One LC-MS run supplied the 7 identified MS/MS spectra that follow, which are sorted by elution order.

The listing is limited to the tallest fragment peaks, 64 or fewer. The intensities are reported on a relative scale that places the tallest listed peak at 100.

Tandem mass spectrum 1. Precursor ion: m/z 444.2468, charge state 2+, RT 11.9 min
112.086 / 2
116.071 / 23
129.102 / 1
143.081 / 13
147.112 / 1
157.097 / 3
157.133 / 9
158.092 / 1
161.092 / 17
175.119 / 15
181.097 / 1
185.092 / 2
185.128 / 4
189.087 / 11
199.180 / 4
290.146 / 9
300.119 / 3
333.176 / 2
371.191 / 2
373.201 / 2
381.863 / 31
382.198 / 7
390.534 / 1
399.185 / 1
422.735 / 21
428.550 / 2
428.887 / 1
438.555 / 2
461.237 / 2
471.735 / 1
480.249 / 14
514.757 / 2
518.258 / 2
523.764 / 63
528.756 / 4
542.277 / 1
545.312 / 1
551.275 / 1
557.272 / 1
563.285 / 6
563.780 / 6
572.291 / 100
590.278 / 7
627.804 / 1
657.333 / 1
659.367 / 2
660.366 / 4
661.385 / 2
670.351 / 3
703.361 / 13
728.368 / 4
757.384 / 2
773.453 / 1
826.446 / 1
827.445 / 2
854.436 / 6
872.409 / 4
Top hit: ALIEQADK
ID confidence: good, 90%
Alternative assignments: none found
Matched intensity: 9%
Peak identities: 129.102: y1-H2O, 147.112: y1, 157.133: a2, 185.128: b2, 333.176: y3, 461.237: y4, 590.278: y5, 703.361: y6

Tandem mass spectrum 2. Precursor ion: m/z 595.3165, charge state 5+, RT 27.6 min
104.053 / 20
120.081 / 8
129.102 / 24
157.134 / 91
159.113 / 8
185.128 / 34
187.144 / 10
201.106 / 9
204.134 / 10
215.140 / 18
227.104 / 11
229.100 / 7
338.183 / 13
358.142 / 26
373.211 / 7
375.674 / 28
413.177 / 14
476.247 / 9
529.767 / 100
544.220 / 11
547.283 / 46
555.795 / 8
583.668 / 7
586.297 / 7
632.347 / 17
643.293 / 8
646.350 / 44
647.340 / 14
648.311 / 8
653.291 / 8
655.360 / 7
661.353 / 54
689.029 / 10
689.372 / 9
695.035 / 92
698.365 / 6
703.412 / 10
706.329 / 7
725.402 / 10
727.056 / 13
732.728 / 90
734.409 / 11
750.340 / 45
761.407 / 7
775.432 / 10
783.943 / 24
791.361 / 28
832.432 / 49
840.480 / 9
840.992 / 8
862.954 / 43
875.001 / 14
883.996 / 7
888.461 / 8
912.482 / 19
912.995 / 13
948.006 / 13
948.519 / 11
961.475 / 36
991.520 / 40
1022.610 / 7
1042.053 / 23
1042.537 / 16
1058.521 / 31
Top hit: KLRPHDKYLSAASVISVEDIPAEDYR
ID confidence: good, 90%
Alternative assignments: none found
Matched intensity: 17%
Peak identities: 227.104: y3++, 338.183: y2, 375.674: y6++, 653.291: y5, 655.360: b11++, 725.402: b13-H2O++, 734.409: b13++, 750.340: y6, 775.432: b14-NH3++, 783.943: b14++, 840.480: b15++, 875.001: b16-H2O++, 883.996: b16++, 991.520: precursor+++

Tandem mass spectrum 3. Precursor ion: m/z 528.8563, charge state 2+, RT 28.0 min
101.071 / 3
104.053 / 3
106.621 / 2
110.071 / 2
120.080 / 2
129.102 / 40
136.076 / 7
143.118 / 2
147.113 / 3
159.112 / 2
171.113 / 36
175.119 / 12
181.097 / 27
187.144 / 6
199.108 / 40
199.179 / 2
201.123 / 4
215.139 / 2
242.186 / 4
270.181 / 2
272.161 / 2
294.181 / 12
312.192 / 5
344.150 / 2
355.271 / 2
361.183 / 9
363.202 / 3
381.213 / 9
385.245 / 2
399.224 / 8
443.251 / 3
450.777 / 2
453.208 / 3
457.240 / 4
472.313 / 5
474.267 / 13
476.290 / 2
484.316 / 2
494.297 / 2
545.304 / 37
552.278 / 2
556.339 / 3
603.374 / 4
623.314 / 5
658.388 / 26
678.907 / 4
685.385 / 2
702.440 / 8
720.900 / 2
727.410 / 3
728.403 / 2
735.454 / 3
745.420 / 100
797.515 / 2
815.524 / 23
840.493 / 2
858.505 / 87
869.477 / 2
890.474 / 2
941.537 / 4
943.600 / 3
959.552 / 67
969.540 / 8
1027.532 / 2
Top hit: LKLVTELIK
ID confidence: good, 90%
Alternative assignments: none found
Matched intensity: 13%
Peak identities: 129.102: y1-H2O, 147.113: y1, 242.186: b2, 355.271: b3, 472.313: y8++, 484.316: y4-H2O, 603.374: y5, 702.440: y6, 797.515: b7, 815.524: y7
Probably mixed in: PTISLALGER, 2+, precursor 528.81. Ions: 175.119: y1, 199.108: b2, 312.192: b3, 361.183: y3, 399.224: b4, 474.267: y4, 545.304: y5, 658.388: y6, 745.420: y7, 858.505: y8, 959.552: y9

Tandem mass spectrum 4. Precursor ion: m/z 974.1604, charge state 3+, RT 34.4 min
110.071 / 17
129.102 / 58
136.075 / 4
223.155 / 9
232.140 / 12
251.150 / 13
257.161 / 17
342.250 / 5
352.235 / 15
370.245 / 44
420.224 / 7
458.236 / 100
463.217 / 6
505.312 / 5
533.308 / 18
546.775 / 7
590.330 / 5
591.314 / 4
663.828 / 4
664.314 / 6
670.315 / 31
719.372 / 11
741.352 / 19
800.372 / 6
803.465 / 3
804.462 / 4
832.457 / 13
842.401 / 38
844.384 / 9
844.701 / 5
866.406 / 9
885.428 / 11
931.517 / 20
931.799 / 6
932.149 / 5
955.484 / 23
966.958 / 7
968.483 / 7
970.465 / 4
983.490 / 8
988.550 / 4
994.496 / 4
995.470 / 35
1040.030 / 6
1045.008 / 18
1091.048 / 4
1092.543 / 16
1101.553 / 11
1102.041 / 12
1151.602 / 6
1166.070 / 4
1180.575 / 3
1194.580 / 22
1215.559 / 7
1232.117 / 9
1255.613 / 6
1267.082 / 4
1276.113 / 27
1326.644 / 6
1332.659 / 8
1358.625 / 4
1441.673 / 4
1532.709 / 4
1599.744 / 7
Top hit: GAKIYGELVGYGISADAYHLTAPDPEGR
ID confidence: firm, 99%
Alternative assignments: none found
Matched intensity: 81%
Peak identities: 110.071: imm(H), 136.075: imm(Y), 223.155: int. HL-CO, 232.140: y2, 251.150: int. HL, 257.161: b3, 342.250: a4, 352.235: b4-H2O, 370.245: b4, 458.236: y4, 463.217: int. IYGE, 505.312: a5, 533.308: b5, 546.775: y10++, 590.330: b6, 663.828: y12++, 670.315: y6, 719.372: b7, 741.352: y7, 800.372: y15++, 804.462: a8, 832.457: b8, 842.401: y8, 885.428: y17++, 931.517: b9, 955.484: y9, 966.958: y18++, 968.483: precursor-NH3+++, 983.490: b19++, 988.550: b10, 995.470: y19++, 1040.030: b20++, 1045.008: y20++, 1092.543: y10, 1101.553: y21++, 1151.602: b11, 1166.070: y22++, 1194.580: y23++, 1232.117: b24++, 1255.613: y11, 1276.113: y24++, 1326.644: y12, 1332.659: y25++, 1441.673: y13, 1599.744: y15

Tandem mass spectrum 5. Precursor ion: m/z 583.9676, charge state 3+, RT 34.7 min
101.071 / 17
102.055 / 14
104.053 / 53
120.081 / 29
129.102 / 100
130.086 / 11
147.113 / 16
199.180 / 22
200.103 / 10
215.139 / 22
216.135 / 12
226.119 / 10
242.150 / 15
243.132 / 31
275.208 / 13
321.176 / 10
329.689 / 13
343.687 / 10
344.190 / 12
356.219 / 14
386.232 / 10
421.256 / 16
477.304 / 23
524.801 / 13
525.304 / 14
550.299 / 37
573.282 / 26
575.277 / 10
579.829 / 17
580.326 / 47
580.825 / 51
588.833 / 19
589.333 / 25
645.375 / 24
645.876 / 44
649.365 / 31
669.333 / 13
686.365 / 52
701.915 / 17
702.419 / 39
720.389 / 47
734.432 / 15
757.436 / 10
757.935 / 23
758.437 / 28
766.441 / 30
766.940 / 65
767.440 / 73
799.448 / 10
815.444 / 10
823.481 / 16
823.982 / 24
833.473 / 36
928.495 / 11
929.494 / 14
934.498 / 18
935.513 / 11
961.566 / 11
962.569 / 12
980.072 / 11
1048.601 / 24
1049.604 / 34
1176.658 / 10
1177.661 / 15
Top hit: ETFFYKDGIVEFVR
ID confidence: good, 90%
Alternative assignments: none found
Matched intensity: 10%
Peak identities: 102.055: a1, 120.081: imm(F), 421.256: y3, 550.299: y4, 649.365: y5, 934.498: y8
Probably mixed in: MNKAQLIELIQSKLGADTTKK, 4+, precursor 583.34. Ions: 147.113: y1, 275.208: y2, 477.304: y4, 573.282: b5, 686.365: b6, 720.389: y7, 799.448: b7, 833.473: y8, 928.495: b8, 961.566: y9, 1048.601: y10, 1176.658: y11

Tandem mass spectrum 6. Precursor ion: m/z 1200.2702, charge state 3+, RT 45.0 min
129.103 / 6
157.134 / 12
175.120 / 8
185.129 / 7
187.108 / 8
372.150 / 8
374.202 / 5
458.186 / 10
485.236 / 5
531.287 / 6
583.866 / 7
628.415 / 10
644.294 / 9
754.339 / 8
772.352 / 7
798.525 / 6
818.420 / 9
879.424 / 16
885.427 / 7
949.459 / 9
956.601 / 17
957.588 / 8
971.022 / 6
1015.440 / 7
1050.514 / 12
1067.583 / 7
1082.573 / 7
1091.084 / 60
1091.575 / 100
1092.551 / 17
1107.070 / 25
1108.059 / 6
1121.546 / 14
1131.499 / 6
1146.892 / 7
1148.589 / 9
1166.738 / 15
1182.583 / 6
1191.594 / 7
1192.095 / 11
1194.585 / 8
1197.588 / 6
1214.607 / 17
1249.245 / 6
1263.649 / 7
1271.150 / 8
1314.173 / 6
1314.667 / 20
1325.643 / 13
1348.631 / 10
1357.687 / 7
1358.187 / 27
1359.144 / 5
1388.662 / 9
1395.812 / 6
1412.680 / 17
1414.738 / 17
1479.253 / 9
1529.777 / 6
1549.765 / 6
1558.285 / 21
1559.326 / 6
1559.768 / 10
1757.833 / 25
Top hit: AIDGQGTELSSIMDPGSHGSTYGGNPLGTAVGLAVLR
ID confidence: good, 90%
Alternative assignments: none found
Matched intensity: 27%
Peak identities: 157.134: a2, 175.120: y1, 185.129: b2, 485.236: b5, 583.866: y12++, 628.415: y6, 754.339: b8-H2O, 772.352: b8, 798.525: y8, 885.427: b9, 956.601: y10, 1082.573: y23-NH3++, 1091.084: y23++, 1131.499: b23++, 1148.589: y24++, 1166.738: y12, 1194.585: precursor-NH3+++, 1314.173: y27++, 1357.687: y28++

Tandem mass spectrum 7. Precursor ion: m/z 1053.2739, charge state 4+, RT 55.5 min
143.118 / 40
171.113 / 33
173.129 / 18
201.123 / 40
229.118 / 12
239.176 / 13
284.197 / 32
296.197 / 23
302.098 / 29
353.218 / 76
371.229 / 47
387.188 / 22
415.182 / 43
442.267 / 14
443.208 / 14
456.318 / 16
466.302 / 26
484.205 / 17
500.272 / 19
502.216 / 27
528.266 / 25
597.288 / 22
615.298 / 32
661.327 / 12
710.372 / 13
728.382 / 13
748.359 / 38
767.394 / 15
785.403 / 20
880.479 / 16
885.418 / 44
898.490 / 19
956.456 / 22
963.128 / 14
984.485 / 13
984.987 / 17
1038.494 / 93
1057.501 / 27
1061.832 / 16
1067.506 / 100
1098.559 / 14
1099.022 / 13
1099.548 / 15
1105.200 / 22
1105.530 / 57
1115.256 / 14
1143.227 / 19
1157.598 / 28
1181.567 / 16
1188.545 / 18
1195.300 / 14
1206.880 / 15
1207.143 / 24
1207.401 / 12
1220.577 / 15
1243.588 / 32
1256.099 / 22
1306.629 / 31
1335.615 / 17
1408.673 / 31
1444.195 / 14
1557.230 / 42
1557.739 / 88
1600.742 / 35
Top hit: GILTLGEDLTAPEAGFTAEDLKKLDYLFMTAHSANETAR
ID confidence: good, 90%
Alternative assignments: none found
Matched intensity: 19%
Peak identities: 143.118: a2, 171.113: b2, 284.197: b3, 443.208: y8++, 661.327: y6, 748.359: y7, 885.418: y8, 956.456: y9, 984.485: y17++, 984.987: y17++ 13C, 1057.501: y10, 1188.545: y11, 1335.615: y12

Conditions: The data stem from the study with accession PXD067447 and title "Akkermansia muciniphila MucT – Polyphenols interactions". Organism of origin: Akkermansia muciniphila ATCC BAA-835. Experimental condition: strain: MucT (ATCC BAA-835); material: cells; medium: basal medium; treatment: vehicle control; time: 12 h. Peptides were generated by digestion with trypsin. For these measurements the instrument was Orbitrap Exploris 480 and fragmentation was done by HCD.